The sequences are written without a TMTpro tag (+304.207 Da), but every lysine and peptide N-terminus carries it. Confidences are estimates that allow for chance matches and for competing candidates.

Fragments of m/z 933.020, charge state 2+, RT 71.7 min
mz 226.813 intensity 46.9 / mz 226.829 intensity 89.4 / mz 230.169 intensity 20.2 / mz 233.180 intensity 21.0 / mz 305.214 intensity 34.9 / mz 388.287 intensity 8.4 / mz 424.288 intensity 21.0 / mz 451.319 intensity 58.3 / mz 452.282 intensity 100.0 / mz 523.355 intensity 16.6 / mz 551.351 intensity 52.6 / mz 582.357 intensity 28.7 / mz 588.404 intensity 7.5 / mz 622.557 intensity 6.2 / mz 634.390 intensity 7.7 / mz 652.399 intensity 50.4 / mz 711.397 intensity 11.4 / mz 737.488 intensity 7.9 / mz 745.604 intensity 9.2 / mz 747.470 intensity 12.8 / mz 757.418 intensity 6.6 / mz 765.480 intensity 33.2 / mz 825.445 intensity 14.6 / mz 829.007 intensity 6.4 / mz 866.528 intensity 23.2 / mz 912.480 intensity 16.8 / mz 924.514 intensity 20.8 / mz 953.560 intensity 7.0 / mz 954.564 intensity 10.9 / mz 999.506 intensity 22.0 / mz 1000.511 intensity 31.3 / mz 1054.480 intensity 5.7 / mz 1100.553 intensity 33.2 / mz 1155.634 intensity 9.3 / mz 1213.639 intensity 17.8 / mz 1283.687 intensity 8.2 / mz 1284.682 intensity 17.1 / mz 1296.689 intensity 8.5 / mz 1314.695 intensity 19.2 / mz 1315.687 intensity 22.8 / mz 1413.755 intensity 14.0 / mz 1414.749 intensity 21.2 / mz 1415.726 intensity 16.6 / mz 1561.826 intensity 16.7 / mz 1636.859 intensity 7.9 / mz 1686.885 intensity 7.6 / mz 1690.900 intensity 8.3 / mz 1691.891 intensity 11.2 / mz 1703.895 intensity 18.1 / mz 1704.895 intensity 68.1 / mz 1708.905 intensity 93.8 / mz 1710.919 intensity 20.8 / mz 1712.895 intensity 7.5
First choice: FVTLTSSNEMK (confidence 99%)
Modified residues: only the fixed ones
Backbone bonds with an ion: 10 of 10
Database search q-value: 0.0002
Species: Bdellovibrio bacteriovorus
Neutral mass: 1864.025 Da
Ion assignments: 305.214 = cleaved tag | 424.288 = a1 | 451.319 = y1 | 452.282 = b1 | 523.355 = a2 | 551.351 = b2 | 582.357 = y2 | 634.390 = b3-H2O | 652.399 = b3 | 711.397 = y3 | 737.488 = a4 | 747.470 = b4-H2O | 765.480 = b4 | 825.445 = y4 | 866.528 = b5 | 912.480 = y5 | 924.514 = precursor-NH3^2 | 953.560 = b6 | 999.506 = y6 | 1100.553 = y7 | 1213.639 = y8 | 1283.687 = b9 | 1296.689 = y9-H2O | 1314.695 = y9 | 1413.755 = y10 | 1414.749 = y10+i

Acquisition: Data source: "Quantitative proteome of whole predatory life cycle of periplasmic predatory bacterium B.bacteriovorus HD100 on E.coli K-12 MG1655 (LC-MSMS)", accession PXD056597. Origin (species): Bdellovibrio bacteriovorus HD100. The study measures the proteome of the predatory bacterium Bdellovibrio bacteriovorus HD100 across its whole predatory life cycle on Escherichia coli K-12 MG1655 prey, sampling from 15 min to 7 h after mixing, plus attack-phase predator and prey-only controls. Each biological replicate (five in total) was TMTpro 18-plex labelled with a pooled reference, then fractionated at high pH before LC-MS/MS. Conditions of this sample: strain: HD100 and K-12 MG1655; material: cell pellet; genotype: wild type; medium: Ca/HEPES buffer. Proteolysis: trypsin. Mass spectrometer used: Orbitrap Fusion Lumos.